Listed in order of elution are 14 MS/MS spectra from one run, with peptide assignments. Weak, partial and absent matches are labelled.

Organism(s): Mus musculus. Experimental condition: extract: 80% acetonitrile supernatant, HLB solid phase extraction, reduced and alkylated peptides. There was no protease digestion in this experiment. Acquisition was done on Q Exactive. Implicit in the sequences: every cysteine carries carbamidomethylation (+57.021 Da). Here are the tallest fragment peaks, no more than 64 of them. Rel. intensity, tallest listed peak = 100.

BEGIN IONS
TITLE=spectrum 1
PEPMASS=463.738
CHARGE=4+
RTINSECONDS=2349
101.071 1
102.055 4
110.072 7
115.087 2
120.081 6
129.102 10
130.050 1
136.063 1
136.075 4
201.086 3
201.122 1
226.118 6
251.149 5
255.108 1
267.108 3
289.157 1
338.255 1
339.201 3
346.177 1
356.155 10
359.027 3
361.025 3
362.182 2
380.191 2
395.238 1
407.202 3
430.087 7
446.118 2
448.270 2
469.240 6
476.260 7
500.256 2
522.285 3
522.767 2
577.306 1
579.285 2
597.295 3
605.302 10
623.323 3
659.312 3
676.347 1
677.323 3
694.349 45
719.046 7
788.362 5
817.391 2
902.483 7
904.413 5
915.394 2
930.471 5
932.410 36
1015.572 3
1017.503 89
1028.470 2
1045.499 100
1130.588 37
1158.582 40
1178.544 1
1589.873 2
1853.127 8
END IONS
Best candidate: DRSASRDSGLLPQIHEA
Match confidence: 90%
Modified residues: none
Formula: C76H126N26O28
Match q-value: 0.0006
Measured neutral mass: 1850.923 Da
Peak assignments: {"356.16": "y3", "469.24": "y4", "597.30": "y5", "694.35": "y6", "788.36": "b7", "932.41": "b9", "1045.50": "b10", "1158.58": "b11", "201.09": "y2-H2O", "226.12": "y4-H2O²⁺", "579.29": "y5-H2O", "677.32": "y6-NH3", "255.11": "b2-NH3", "915.39": "b9-NH3", "1028.47": "b10-NH3", "1017.50": "a10", "1130.59": "a11", "251.15": "int(IH)", "267.11": "int(HE)", "339.20": "int(LPQ)", "362.18": "int(IHE-H2O)", "380.19": "int(IHE)", "476.26": "int(PQIH)", "605.30": "int(PQIHE)", "101.07": "immonium Q", "102.06": "immonium E", "110.07": "immonium H"}

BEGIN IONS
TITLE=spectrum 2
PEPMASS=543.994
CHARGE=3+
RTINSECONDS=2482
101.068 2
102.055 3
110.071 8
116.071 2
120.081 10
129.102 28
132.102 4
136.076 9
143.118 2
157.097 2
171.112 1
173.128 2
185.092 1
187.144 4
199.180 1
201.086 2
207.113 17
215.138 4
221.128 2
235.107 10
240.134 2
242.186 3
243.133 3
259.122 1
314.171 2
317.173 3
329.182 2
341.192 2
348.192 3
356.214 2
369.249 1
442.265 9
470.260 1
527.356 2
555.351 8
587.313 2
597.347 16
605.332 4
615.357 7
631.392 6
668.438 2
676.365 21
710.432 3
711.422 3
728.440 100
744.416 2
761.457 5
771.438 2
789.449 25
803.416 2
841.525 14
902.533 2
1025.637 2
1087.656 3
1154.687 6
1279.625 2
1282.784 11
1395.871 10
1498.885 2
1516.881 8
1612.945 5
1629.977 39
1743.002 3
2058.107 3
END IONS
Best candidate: SFIKEAILPSRQKI
Match confidence: 99%
Modified residues: none
Formula: C75H128N20O20
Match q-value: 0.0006
Measured neutral mass: 1628.960 Da
Peak assignments: {"132.10": "y1", "631.39": "y5", "728.44": "y6", "841.53": "y7", "1025.64": "y9", "1154.69": "y10", "1282.78": "y11", "1395.87": "y12", "235.11": "b2", "348.19": "b3", "605.33": "b5", "676.37": "b6", "789.45": "b7", "902.53": "b8", "1498.89": "b13", "242.19": "y2-H2O", "710.43": "y6-H2O", "711.42": "y6-NH3", "356.21": "y6-NH3²⁺", "587.31": "b5-H2O", "771.44": "b7-H2O", "207.11": "a2", "761.46": "a7", "1629.98": "prec", "157.10": "int(PS-CO)", "185.09": "int(PS)", "201.09": "int(EA)", "314.17": "int(EAI)", "329.18": "int(KEA)", "341.19": "int(PSR)", "442.27": "int(IKEA)", "597.35": "int(PSRQK)", "102.06": "immonium E", "120.08": "immonium F"}

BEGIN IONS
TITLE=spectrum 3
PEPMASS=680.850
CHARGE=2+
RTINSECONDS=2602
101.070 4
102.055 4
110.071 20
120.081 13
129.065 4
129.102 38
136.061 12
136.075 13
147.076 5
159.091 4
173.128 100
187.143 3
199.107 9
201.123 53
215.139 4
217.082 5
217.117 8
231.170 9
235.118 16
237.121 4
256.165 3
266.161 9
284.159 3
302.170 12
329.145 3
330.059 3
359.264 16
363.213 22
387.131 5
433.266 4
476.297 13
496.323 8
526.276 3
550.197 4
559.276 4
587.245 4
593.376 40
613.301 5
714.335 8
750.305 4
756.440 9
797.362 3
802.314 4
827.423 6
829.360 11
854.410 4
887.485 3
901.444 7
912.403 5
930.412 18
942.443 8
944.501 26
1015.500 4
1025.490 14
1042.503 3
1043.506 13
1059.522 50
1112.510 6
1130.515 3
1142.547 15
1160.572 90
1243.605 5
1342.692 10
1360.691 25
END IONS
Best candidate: TVTDGGKPELTGSV
Match confidence: 90%
Modified residues: none
Formula: C57H97N15O23
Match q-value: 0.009
Measured neutral mass: 1359.685 Da
Peak assignments: {"887.49": "y9", "944.50": "y10", "1059.52": "y11", "1160.57": "y12", "201.12": "b2", "302.17": "b3", "1243.61": "b13", "1042.50": "y11-NH3", "1142.55": "y12-H2O", "284.16": "b3-H2O", "613.30": "b13-H2O²⁺", "173.13": "a2", "1360.69": "prec", "187.14": "int(LT-CO)", "215.14": "int(LT)", "217.08": "int(TD)", "102.06": "immonium E"}

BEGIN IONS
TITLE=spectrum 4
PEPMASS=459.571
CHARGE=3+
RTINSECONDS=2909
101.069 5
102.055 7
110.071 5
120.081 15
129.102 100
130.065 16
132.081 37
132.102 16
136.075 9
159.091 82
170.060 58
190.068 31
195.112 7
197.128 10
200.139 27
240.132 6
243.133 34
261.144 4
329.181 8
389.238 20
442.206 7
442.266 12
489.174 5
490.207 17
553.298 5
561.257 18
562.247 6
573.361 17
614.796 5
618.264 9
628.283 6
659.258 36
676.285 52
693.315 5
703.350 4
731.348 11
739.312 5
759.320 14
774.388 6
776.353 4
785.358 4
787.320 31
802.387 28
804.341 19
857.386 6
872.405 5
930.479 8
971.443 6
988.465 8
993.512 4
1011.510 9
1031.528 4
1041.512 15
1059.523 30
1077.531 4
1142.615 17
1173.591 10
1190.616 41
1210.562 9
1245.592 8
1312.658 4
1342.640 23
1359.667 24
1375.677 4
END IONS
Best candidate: WSRMDQLAKEL
Match confidence: 99%
Modified residues: none
Formula: C60H97N17O18S
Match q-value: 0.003
Measured neutral mass: 1375.691 Da
Peak assignments: {"132.10": "y1", "261.14": "y2", "389.24": "y3", "573.36": "y5", "1190.62": "y10", "561.26": "b4", "676.29": "b5", "804.34": "b6", "988.47": "b8", "1245.59": "b10", "243.13": "y2-H2O", "442.27": "y4-H2O", "1173.59": "y10-NH3", "659.26": "b5-NH3", "787.32": "b6-NH3", "971.44": "b8-NH3", "614.80": "b10-NH3²⁺", "776.35": "a6", "329.18": "int(AKE)", "490.21": "int(SRMD)", "101.07": "immonium Q", "102.06": "immonium E", "159.09": "immonium W"}

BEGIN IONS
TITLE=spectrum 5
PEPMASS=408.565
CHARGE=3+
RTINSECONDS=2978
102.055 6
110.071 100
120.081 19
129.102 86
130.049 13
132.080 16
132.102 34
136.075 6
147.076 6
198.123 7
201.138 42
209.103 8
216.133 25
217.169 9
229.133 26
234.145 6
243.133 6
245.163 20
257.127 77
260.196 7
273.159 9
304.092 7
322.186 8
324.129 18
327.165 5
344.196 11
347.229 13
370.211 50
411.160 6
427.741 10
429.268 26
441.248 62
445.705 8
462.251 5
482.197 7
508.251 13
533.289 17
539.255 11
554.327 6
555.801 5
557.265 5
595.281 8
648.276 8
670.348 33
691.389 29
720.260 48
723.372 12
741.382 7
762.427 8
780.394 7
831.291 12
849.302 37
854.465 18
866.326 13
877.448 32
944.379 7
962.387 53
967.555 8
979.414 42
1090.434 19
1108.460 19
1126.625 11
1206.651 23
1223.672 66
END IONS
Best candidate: unidentified
Measured neutral mass: 1222.673 Da

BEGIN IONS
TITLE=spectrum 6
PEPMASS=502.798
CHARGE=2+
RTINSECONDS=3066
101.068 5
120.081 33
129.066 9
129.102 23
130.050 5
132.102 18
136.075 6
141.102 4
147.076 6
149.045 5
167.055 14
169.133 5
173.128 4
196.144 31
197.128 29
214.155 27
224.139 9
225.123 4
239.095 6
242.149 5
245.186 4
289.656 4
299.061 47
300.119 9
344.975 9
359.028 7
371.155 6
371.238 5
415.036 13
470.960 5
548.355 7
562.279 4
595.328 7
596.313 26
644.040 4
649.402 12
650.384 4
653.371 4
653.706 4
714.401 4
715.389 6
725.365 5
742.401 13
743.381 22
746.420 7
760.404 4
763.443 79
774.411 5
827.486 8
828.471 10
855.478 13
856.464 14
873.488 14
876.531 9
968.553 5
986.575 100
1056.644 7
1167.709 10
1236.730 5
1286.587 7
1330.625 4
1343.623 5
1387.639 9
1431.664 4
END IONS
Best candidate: QINTRFLL
Match confidence: 99%
Modified residues: none
Formula: C46H77N13O12
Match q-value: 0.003
Measured neutral mass: 1003.581 Da
Peak assignments: {"132.10": "y1", "245.19": "y2", "548.36": "y4", "649.40": "y5", "763.44": "y6", "876.53": "y7", "242.15": "b2", "760.40": "b6", "873.49": "b7", "746.42": "y6-NH3", "224.14": "b2-H2O", "225.12": "b2-NH3", "595.33": "b5-H2O", "596.31": "b5-NH3", "742.40": "b6-H2O", "743.38": "b6-NH3", "855.48": "b7-H2O", "856.46": "b7-NH3", "214.16": "a2", "120.08": "immonium F"}

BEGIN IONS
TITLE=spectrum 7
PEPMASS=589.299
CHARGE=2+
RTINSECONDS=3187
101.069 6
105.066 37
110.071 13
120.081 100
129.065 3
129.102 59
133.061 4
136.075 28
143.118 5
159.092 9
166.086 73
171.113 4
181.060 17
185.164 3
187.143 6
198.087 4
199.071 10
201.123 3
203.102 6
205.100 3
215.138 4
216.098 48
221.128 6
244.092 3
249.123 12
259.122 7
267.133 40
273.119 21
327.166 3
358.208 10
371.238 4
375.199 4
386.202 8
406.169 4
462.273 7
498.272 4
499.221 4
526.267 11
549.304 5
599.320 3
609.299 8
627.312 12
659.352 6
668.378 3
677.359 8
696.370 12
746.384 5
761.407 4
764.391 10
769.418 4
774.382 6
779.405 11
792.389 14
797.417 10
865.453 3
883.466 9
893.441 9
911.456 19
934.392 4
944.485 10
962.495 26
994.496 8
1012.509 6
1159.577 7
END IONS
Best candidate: SQGIKYSFTF
Match confidence: 99%
Modified residues: none
Formula: C56H80N12O16
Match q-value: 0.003
Measured neutral mass: 1176.583 Da
Peak assignments: {"166.09": "y1", "267.13": "y2", "792.39": "y6", "962.50": "y8", "216.10": "b2", "273.12": "b3", "386.20": "b4", "677.36": "b6", "764.39": "b7", "911.46": "b8", "1012.51": "b9", "249.12": "y2-H2O", "774.38": "y6-H2O", "944.49": "y8-H2O", "198.09": "b2-H2O", "199.07": "b2-NH3", "659.35": "b6-H2O", "746.38": "b7-H2O", "893.44": "b8-H2O", "994.50": "b9-H2O", "358.21": "a4", "883.47": "a8", "143.12": "int(GI-CO)", "171.11": "int(GI)", "462.27": "int(GIKY)", "499.22": "int(YSFT)", "526.27": "int(KYSF)", "101.07": "immonium Q", "120.08": "immonium F", "136.08": "immonium Y"}

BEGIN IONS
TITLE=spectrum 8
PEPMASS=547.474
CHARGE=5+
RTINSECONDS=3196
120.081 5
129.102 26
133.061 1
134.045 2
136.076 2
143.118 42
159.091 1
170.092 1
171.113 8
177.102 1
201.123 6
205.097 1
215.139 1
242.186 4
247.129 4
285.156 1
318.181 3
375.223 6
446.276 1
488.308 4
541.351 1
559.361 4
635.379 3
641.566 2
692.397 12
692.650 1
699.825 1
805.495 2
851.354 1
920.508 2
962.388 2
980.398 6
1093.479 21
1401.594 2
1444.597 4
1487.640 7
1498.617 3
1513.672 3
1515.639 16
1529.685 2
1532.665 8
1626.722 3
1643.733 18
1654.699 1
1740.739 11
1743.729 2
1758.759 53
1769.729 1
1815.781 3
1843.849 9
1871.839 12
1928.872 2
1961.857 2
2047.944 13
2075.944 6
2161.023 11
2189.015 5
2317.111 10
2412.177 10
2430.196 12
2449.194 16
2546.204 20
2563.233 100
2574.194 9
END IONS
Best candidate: GLNMCRQCFRQYAKDIGFIKLD
Match confidence: 90%
Modified residues: only the fixed ones
Formula: C119H189N35O33S3
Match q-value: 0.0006
Measured neutral mass: 2732.334 Da
Peak assignments: {"134.05": "y1", "247.13": "y2", "375.22": "y3", "488.31": "y4", "635.38": "y5", "692.40": "y6", "920.51": "y8", "2449.19": "y19", "2563.23": "y20", "171.11": "b2", "285.16": "b3", "1928.87": "b15", "2546.20": "y20-NH3", "143.12": "a2", "177.10": "int(GF-CO)", "205.10": "int(GF)", "242.19": "int(IK)", "318.18": "int(IGF)", "446.28": "int(GFIK)", "120.08": "immonium F", "136.08": "immonium Y"}

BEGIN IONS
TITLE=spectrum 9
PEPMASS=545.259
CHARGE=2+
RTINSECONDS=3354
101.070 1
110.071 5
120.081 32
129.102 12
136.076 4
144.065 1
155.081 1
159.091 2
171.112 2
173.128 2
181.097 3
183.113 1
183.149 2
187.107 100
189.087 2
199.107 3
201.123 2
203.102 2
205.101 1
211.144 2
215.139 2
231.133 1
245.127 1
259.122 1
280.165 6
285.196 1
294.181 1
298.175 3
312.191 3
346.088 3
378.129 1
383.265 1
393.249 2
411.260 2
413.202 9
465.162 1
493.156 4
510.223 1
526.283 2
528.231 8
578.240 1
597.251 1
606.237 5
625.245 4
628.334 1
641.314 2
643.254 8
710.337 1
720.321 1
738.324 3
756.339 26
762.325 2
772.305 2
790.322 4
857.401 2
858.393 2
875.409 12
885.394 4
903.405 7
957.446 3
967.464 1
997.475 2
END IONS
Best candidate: LPTVDDDFPA
Match confidence: 98%
Modified residues: none
Formula: C49H72N10O18
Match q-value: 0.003
Measured neutral mass: 1088.503 Da
Peak assignments: {"187.11": "y2", "211.14": "b2", "312.19": "b3", "411.26": "b4", "526.28": "b5", "641.31": "b6", "756.34": "b7", "903.41": "b8", "294.18": "b3-H2O", "393.25": "b4-H2O", "738.32": "b7-H2O", "885.39": "b8-H2O", "183.15": "a2", "383.27": "a4", "875.41": "a8", "171.11": "int(PT-CO)", "173.13": "int(TV-CO)", "181.10": "int(PT-H2O)", "183.11": "int(TV-H2O)", "199.11": "int(PT)", "201.12": "int(TV)", "245.13": "int(FP)", "280.17": "int(PTV-H2O)", "298.18": "int(PTV)", "346.09": "int(DDD)", "378.13": "int(DDF)", "413.20": "int(PTVD)", "493.16": "int(DDDF)", "528.23": "int(PTVDD)", "643.25": "int(PTVDDD)", "120.08": "immonium F"}

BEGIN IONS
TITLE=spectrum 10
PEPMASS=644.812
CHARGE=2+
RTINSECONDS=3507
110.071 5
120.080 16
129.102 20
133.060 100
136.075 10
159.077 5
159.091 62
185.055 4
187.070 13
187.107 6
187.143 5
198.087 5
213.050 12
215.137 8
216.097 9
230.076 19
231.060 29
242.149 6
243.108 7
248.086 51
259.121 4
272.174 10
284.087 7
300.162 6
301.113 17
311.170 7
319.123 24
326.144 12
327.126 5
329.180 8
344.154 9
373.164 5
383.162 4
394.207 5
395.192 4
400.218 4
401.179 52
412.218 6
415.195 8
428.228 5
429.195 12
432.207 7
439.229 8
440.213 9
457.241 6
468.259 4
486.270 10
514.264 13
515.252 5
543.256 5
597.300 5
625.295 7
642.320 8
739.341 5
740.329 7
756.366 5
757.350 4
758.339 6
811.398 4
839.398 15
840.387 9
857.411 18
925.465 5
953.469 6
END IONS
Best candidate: VDWIQNTIADN
Match confidence: 99%
Modified residues: none
Formula: C56H85N15O20
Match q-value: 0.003
Measured neutral mass: 1287.609 Da
Peak assignments: {"133.06": "y1", "248.09": "y2", "319.12": "y3", "432.21": "y4", "401.18": "b3", "514.26": "b4", "642.32": "b5", "756.37": "b6", "857.41": "b7", "230.08": "y2-H2O", "231.06": "y2-NH3", "301.11": "y3-H2O", "757.35": "y7-H2O", "625.30": "b5-NH3", "739.34": "b6-NH3", "839.40": "b7-H2O", "840.39": "b7-NH3", "953.47": "b8-NH3", "187.11": "a2", "486.27": "a4", "159.08": "int(AD-CO)", "187.07": "int(AD)", "187.14": "int(TI-CO)", "198.09": "int(NT-H2O)", "215.14": "int(TI)", "216.10": "int(NT)", "242.15": "int(IQ)", "243.11": "int(QN)", "311.17": "int(NTI-H2O)", "326.14": "int(QNT-H2O)", "329.18": "int(NTI)", "344.15": "int(QNT)", "400.22": "int(NTIA)", "415.20": "int(DWI)", "428.23": "int(WIQ)", "457.24": "int(IQNT)", "543.26": "int(DWIQ)", "159.09": "immonium W"}

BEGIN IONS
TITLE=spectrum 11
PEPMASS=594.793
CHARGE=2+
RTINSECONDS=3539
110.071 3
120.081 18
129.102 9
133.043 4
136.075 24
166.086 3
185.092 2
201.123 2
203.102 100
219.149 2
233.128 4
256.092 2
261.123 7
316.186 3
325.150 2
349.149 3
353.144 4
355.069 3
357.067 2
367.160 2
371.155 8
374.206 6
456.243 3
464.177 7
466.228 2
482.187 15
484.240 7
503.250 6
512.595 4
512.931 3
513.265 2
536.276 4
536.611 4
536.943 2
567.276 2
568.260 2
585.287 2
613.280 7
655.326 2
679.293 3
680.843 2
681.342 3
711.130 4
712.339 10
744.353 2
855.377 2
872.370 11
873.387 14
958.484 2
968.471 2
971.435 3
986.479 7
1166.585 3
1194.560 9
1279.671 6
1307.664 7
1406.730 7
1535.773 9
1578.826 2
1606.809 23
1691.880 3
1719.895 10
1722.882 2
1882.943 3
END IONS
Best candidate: EPGTDLPYLPS
Match confidence: 90%
Modified residues: none
Formula: C54H81N11O19
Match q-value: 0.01
Measured neutral mass: 1187.571 Da
Peak assignments: {"203.10": "y2", "316.19": "y3", "613.28": "b6", "986.48": "b9", "185.09": "y2-H2O", "367.16": "b4-H2O", "482.19": "b5-H2O", "968.47": "b9-H2O", "585.29": "a6", "958.48": "a9", "233.13": "int(PY-CO)", "261.12": "int(PY)", "371.16": "int(PGTD)", "374.21": "int(LPY)", "484.24": "int(PGTDL)", "136.08": "immonium Y"}

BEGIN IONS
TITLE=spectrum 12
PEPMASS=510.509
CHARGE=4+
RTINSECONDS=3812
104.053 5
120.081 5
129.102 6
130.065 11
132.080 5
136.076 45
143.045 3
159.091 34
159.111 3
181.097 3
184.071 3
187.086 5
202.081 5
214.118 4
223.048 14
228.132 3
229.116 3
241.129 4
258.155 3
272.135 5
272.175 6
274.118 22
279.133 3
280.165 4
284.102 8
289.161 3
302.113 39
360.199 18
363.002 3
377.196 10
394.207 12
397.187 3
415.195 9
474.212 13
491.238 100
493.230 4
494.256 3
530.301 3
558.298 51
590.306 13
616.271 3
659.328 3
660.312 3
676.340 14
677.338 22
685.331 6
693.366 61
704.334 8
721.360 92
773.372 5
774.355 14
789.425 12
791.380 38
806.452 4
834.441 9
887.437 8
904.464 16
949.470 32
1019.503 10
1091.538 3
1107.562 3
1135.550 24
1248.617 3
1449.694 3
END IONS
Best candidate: TRVSNYIDWINSVMARN
Match confidence: 99%
Modified residues: none
Formula: C88H139N27O27S
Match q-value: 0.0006
Measured neutral mass: 2038.007 Da
Peak assignments: {"289.16": "y2", "360.20": "y3", "491.24": "y4", "590.31": "y5", "677.34": "y6", "791.38": "y7", "904.46": "y8", "258.16": "b2", "558.30": "b5", "721.36": "b6", "834.44": "b7", "949.47": "b8", "1135.55": "b9", "1449.69": "b12", "272.14": "y2-NH3", "474.21": "y4-NH3", "659.33": "y6-H2O", "660.31": "y6-NH3", "773.37": "y7-H2O", "774.36": "y7-NH3", "887.44": "y8-NH3", "241.13": "b2-NH3", "214.12": "b4-NH3²⁺", "704.33": "b6-NH3", "530.30": "a5", "693.37": "a6", "806.45": "a7", "184.07": "int(SN-H2O)", "202.08": "int(SN)", "228.13": "int(IN)", "229.12": "int(ID)", "274.12": "int(DW-CO)", "302.11": "int(DW)", "415.20": "int(IDW)", "104.05": "immonium M", "136.08": "immonium Y", "159.09": "immonium W"}

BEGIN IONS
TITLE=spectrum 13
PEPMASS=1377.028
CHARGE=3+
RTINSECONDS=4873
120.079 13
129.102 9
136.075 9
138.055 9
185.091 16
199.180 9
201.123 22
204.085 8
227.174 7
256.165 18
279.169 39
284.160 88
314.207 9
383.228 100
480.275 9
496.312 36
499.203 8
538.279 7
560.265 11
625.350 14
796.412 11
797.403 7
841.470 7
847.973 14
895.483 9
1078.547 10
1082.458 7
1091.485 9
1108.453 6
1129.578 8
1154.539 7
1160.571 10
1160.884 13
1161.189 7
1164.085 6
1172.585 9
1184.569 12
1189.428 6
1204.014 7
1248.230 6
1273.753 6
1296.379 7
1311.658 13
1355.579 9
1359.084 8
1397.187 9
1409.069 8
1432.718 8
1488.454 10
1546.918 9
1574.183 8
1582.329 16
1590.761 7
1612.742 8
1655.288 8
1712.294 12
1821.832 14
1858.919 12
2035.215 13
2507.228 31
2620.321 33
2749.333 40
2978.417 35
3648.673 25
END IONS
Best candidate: unassigned
Measured neutral mass: 4128.062 Da

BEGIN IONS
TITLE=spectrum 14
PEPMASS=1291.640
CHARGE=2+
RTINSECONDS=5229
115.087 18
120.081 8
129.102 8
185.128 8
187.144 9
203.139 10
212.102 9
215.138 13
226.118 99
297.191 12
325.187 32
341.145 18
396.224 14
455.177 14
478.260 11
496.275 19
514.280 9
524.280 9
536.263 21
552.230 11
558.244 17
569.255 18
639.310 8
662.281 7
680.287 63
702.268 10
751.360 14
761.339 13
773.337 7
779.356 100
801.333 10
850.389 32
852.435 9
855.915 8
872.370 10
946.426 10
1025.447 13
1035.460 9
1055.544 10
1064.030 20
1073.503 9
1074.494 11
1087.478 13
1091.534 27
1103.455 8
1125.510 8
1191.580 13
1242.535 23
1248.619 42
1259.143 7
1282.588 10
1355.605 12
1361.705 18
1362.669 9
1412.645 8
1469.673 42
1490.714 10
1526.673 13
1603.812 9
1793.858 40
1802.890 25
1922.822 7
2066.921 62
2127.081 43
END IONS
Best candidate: no reliable match
Measured neutral mass: 2581.265 Da